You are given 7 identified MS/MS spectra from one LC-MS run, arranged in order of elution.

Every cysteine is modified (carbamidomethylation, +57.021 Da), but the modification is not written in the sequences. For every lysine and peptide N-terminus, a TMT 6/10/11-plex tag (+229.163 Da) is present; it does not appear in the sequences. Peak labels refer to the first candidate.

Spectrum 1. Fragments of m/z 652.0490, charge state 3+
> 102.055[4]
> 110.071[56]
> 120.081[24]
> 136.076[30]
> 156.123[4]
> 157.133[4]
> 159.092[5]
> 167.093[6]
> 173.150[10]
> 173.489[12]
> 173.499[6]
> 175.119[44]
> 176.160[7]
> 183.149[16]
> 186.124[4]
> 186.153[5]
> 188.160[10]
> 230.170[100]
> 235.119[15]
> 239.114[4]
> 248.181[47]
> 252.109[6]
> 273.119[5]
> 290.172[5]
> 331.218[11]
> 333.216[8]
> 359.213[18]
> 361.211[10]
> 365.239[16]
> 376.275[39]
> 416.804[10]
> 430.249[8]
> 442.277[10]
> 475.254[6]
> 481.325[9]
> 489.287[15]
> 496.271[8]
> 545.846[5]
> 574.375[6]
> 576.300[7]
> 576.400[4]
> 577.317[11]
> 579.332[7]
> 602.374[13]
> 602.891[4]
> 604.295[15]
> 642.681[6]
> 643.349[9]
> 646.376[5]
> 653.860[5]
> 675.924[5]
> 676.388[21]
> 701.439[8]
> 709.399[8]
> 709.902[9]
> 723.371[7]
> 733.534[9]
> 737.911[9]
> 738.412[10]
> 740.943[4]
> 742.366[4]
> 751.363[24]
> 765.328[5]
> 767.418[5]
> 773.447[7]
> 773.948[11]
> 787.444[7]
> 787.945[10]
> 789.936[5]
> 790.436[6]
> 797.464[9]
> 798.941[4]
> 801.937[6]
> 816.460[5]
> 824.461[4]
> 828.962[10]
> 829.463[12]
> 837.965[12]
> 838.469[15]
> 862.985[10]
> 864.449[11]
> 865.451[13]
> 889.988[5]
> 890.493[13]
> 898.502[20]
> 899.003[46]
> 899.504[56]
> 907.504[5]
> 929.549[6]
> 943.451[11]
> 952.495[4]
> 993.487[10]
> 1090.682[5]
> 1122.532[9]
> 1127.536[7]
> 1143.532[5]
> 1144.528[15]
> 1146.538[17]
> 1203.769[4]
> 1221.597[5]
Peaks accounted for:
230.170,intact tag
376.275,y1
120.081,immonium F
751.363,b4
604.295,b3
864.449,b5
361.211,b1
416.804,y3^2+
993.487,b6
797.464,y9^2+
481.325,y4^2+
1122.532,b7
733.534,y2
333.216,a1
723.371,a4
576.300,a3
475.254,b2
790.436,b9^2+ M+1
789.936,b9^2+
646.376,prec-NH3^3+
675.924,y7^2+
1090.682,y5
545.846,y5^2+
1221.597,b8
1203.769,y6
102.055,immonium E
Candidate: MNEFLEEVKK
P(correct): 0.99

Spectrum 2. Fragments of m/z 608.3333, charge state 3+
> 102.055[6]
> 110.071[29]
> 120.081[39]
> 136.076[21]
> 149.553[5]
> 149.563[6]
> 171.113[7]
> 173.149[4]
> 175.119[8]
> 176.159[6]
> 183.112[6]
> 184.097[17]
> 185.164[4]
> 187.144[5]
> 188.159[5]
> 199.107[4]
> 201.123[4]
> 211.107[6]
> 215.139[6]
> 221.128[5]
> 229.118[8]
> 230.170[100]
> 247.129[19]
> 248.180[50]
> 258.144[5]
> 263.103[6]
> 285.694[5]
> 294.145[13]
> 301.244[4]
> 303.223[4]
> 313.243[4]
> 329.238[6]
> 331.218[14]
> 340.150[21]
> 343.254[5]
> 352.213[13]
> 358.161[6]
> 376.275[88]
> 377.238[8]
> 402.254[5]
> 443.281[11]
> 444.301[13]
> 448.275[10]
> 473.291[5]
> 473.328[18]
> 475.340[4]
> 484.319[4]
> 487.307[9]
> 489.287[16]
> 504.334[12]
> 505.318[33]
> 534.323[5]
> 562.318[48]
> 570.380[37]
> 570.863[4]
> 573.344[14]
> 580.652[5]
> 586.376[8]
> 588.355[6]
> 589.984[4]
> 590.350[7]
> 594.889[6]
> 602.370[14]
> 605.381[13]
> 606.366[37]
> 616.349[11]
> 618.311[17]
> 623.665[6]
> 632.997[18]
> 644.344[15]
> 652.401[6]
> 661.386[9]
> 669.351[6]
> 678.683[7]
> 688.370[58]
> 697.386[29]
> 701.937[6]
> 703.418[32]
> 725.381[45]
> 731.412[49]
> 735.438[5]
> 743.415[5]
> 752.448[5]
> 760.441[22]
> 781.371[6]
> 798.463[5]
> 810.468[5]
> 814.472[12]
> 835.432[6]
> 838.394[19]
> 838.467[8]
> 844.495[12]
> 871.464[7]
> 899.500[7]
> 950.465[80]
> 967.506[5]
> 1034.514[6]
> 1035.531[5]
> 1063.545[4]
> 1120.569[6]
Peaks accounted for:
230.170,intact tag
376.275,y1
950.465,b6
688.370,b4
120.081,immonium F
606.366,y3
505.318,y2
703.418,y4
760.441,y5
340.150,internal LED-H2O
573.344,b3
331.218,b1
352.213,y4^2+
444.301,b2
487.307,y2-H2O
1120.569,b8
588.355,y3-H2O
835.432,b5
102.055,immonium E
358.161,internal LED
743.415,y5-NH3
1063.545,b7
303.223,a1
Candidate: TLEDFDLGPTEK
P(correct): 0.99
Probably co-isolated: TASIEIITLDKPDPPK (4+, m/z 607.12): b2 402.254, y2 473.328, b3 489.287, y3 570.380, b4 602.370, b5 731.412, b6 844.495

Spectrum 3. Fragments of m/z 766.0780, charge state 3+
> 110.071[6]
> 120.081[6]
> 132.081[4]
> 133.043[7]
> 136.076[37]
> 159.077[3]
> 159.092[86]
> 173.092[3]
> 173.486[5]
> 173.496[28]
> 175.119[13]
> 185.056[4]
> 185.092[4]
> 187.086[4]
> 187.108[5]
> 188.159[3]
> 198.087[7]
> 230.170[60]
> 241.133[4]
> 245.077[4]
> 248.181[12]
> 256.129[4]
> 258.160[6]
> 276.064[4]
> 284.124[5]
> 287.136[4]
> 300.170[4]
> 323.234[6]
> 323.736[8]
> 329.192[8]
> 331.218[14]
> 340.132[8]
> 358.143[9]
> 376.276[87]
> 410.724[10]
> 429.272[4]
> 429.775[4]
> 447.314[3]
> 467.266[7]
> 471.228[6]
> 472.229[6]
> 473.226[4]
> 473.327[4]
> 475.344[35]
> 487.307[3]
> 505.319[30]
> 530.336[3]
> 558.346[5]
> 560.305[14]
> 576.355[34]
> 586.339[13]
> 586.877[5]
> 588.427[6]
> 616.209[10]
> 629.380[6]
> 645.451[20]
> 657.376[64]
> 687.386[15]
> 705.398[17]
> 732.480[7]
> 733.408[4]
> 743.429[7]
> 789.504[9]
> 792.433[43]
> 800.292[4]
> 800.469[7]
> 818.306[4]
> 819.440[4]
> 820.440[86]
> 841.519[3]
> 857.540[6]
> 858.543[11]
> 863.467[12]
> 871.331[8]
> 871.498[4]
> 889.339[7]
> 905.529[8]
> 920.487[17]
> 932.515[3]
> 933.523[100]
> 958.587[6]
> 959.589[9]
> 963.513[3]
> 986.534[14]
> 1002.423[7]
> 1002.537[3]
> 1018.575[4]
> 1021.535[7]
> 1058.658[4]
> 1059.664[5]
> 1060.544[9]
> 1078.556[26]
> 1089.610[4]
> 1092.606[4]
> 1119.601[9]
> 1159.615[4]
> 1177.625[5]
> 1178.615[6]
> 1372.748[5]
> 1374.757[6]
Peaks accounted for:
933.523,b7
376.276,y1
159.092,immonium W
820.440,b6
657.376,b5
230.170,intact tag
792.433,y5
136.076,immonium Y
576.355,y3
505.319,y2
1078.556,y9
920.487,y7
705.398,y4
687.386,y4-H2O
331.218,b1
586.339,b4
863.467,y6
1060.544,y9-H2O
1119.601,b8
905.529,a7
1021.535,y8
629.380,a5
558.346,y3-H2O
1177.625,y10
300.170,internal LW
185.092,internal PS
256.129,internal PSA
1159.615,y10-H2O
287.136,internal GTGA
487.307,a3
159.077,internal SA
Candidate: TPSAAYLWVGTGASEAEK
P(correct): 0.99

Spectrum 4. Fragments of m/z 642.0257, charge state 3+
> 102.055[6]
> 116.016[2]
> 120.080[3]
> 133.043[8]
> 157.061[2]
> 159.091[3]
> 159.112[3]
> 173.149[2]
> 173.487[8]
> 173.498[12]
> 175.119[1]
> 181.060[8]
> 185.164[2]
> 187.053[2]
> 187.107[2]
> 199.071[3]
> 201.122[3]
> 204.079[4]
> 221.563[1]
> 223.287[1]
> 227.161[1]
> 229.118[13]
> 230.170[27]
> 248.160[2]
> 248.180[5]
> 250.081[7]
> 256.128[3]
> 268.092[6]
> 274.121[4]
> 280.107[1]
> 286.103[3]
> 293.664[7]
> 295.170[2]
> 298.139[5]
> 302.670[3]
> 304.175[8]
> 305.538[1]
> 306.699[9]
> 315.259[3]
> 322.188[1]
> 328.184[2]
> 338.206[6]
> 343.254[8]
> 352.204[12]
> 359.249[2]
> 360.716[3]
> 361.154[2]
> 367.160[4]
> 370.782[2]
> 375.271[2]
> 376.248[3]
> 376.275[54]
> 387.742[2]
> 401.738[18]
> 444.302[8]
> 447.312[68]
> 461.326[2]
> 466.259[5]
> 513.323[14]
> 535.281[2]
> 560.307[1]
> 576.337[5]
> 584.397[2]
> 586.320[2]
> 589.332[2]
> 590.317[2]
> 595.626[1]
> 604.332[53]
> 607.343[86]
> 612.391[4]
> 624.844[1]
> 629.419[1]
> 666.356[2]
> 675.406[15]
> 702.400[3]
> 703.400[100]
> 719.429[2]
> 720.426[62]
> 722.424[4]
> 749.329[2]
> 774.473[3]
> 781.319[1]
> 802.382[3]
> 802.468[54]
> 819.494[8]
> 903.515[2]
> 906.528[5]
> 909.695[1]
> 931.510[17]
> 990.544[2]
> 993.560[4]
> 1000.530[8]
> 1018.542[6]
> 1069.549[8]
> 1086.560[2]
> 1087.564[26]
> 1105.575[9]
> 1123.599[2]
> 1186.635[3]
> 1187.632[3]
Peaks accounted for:
703.400,b4
607.343,y3
447.312,y2
720.426,y4
802.468,b5
376.275,y1
604.332,b3
230.170,intact tag
1087.564,b8-H2O
401.738,y5-NH3^2+
931.510,b6
675.406,a4
229.118,internal VE
352.204,y4-NH3^2+
1105.575,b8
343.254,b1
133.043,immonium C(cam)
444.302,b2
304.175,y3^2+
819.494,y5
1000.530,b7-H2O
1018.542,b7
102.055,immonium E
906.528,y6
576.337,a3
274.121,internal LC
993.560,y7
315.259,a1
774.473,a5
201.122,internal VE-CO
1187.632,b9-H2O M+1
159.112,internal SV-CO
1186.635,b9-H2O
360.716,y4^2+
903.515,a6
359.249,y1-NH3
187.107,internal SV
586.320,b3-H2O
590.317,y3-NH3
589.332,y3-H2O
328.184,internal VVE
990.544,a7
361.154,internal TCV
Candidate: LTCVVESSVLCAK
P(correct): 0.99

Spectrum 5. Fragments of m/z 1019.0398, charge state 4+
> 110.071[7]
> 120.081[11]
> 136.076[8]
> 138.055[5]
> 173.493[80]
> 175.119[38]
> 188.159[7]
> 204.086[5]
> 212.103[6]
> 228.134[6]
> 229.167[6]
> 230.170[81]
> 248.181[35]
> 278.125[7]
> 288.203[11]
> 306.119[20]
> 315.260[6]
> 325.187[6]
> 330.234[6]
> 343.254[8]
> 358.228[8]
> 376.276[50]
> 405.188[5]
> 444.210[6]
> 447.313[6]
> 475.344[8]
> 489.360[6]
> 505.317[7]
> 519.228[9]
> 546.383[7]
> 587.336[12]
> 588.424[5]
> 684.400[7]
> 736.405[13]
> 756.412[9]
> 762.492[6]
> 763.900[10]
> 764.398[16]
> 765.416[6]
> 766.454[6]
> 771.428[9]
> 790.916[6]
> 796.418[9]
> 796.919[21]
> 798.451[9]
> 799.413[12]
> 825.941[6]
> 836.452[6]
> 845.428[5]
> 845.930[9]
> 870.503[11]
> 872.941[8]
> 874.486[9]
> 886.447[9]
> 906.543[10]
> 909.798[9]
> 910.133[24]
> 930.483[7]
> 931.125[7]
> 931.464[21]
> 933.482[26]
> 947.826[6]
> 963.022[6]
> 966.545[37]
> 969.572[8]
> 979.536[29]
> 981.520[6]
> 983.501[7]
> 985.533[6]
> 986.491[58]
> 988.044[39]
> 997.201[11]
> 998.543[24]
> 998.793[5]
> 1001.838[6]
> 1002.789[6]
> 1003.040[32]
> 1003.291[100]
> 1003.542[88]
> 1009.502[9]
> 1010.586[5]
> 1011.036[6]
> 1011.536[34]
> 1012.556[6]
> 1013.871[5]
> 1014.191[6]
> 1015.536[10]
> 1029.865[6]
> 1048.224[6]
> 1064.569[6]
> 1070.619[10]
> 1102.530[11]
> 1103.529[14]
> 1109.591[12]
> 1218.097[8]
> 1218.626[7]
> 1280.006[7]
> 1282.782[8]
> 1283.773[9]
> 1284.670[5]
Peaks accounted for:
1003.291,prec-CH4SO^4+ M+1
1003.542,prec-CH4SO^4+ M+2
230.170,intact tag
175.119,y1
1003.040,prec-CH4SO^4+
931.464,b20^3+ M+1
587.336,b3
799.413,b5
870.503,y8
120.081,immonium F
906.543,y15^2+
1070.619,y10
771.428,y7
969.572,y9
136.076,immonium Y
358.228,b1
1282.782,y12
931.125,b20^3+
1001.838,b22^3+
330.234,a1
1010.586,y17-H2O^2+
Candidate: QQTPDRPSPNM[+15.9949]FYIDPEKGDIVTVVSPALLDR
P(correct): 0.90

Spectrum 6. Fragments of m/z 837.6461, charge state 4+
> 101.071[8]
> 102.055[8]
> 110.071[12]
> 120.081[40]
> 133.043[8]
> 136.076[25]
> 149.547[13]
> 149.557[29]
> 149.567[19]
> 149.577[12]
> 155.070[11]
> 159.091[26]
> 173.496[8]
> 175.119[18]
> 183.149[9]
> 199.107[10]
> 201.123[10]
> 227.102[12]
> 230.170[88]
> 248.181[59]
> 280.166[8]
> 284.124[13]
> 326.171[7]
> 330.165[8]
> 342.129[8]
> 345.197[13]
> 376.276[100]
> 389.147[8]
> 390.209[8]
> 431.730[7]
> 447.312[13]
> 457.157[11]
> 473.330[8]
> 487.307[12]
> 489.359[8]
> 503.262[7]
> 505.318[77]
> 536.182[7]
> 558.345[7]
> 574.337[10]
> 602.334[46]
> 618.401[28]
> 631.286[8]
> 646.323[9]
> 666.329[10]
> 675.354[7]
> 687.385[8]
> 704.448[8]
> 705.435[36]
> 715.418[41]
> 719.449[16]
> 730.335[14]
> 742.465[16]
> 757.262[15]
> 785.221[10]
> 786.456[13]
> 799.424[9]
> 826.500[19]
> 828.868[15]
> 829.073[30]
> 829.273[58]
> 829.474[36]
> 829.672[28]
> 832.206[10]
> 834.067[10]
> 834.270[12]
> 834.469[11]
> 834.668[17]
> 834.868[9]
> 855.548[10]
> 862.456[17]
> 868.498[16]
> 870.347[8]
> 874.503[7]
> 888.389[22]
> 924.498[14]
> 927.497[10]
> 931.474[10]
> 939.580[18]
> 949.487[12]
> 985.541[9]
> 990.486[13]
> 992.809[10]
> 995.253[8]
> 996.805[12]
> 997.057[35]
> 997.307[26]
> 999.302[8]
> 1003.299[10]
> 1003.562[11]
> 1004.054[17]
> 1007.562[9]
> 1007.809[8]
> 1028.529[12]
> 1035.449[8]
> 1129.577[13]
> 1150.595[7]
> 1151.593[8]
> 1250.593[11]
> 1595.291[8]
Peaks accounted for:
376.276,y1
230.170,intact tag
505.318,y2
602.334,b4
715.418,b5
705.435,y4
618.401,y3
159.091,immonium W
136.076,immonium Y
862.456,b6
868.498,y5
1129.577,y7
949.487,b7
487.307,y2-H2O
1028.529,y6
457.157,internal PEDD
1250.593,b9
931.474,b7-H2O
574.337,a4
389.147,internal SWD
133.043,immonium C(cam)
102.055,immonium E
342.129,internal PED
330.165,internal SIE
503.262,b3
326.171,internal VPE
536.182,internal M[+15.9949]SWD
Candidate: ADSVIM[+15.9949]SWDVPEDDGGGEITCYSIEK
P(correct): 0.98

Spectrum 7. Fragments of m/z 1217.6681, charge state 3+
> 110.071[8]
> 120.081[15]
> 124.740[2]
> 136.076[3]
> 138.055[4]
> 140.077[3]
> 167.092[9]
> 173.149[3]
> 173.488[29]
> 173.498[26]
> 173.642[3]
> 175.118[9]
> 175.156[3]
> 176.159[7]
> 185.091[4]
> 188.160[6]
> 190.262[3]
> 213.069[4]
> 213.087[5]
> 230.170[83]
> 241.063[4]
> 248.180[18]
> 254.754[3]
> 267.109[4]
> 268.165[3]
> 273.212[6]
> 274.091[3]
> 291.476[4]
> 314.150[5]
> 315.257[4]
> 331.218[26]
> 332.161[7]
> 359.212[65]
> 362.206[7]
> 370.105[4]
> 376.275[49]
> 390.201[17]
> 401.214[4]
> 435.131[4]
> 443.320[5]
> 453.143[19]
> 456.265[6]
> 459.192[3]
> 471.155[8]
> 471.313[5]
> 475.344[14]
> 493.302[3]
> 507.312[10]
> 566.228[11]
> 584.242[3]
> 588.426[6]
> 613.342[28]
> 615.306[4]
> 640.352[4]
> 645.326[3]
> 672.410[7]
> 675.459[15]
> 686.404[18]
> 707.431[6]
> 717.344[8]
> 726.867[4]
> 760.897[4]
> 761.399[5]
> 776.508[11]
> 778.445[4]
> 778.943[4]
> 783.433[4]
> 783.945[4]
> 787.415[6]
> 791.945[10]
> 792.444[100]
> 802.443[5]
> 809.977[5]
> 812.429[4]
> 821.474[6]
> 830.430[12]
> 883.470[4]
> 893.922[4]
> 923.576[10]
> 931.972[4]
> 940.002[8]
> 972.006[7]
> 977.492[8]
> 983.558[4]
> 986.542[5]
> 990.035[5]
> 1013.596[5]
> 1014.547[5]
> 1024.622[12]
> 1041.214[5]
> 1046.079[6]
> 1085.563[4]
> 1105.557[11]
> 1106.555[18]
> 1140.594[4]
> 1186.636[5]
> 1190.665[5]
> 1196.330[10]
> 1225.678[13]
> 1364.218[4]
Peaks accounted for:
792.444,b10^2+
230.170,intact tag
359.212,b1
376.275,y1
331.218,a1
686.404,b8^2+
675.459,y4
120.081,immonium F
475.344,y2
1024.622,y7
776.508,y5
923.576,y6
1196.330,prec-CH4SO^3+
332.161,internal PSF
972.006,b13^2+
456.265,b2
588.426,y3
787.415,b5
314.150,internal PSF-H2O
1014.547,b7
1140.594,y19^2+
640.352,b4
783.433,b10-H2O^2+
459.192,internal PM[+15.9949]DV
Candidate: EPPSFVQKPDPM[+15.9949]DVLTGTNVTFTSIVK
P(correct): 0.99
Probably co-isolated: CPETLFQPSFIGMESAGIHETTYNSIMK (3+, m/z 1216.27): y2 507.312, y4 707.431, b4 717.344, y5 821.474, b5 830.430, b6 977.492, b7 1105.557, y8 1186.636

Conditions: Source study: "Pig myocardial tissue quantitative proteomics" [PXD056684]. Sample organism: Sus scrofa domesticus. Protein cleavage by trypsin. Recorded with HCD fragmentation (instrument: Orbitrap Fusion).